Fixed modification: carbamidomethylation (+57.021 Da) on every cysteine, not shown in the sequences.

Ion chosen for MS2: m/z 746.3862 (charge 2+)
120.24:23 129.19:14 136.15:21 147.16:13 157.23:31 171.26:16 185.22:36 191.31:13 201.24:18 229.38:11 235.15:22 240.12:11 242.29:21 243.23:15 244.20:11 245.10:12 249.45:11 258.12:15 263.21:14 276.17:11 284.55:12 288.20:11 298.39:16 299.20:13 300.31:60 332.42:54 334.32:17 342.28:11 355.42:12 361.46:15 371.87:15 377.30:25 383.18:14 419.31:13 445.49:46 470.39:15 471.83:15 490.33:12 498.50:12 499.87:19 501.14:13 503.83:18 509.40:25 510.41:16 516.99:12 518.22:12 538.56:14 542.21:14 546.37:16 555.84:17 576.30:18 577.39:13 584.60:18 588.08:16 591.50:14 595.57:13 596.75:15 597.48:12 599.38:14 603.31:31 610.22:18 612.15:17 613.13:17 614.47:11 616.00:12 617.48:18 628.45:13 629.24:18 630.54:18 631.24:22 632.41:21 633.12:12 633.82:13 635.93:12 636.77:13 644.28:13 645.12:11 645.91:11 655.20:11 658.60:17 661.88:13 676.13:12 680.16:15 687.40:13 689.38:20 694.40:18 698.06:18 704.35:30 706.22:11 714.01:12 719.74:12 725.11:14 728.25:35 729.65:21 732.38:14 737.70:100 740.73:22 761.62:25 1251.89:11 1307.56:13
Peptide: ALDFGNGLQMLGQK (99%)
Formula: C65H106N18O20S
Calculated monoisotopic mass: 1490.7551 Da
Precursor mass error: +1.8 ppm
Intensity explained: 25%
Bonds covered: 7 of 13
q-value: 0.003
Taxon: Mus musculus
Precursor neutral mass: 1490.758 Da
Fragment matches:
mz,ion
120.24,imm F
129.19,y1-H2O
147.16,y1
157.23,a2
185.22,b2
300.31,b3
332.42,y3
419.31,a4
445.49,y4
576.30,y5
704.35,y6
737.70,precursor-H2O^2+
1307.56,y12

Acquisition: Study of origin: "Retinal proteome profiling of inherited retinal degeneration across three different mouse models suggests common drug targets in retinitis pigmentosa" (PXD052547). The sample was obtained from Mus musculus. Sample conditions: material: retina; genotype: RhoP23H/WT heterozygous; health: retinitis pigmentosa model (autosomal dominant). Digest: trypsin. MS instrument: Orbitrap Fusion Lumos | fragmentation: HCD. Low-resolution MS/MS; allow 0.5 m/z on fragment masses.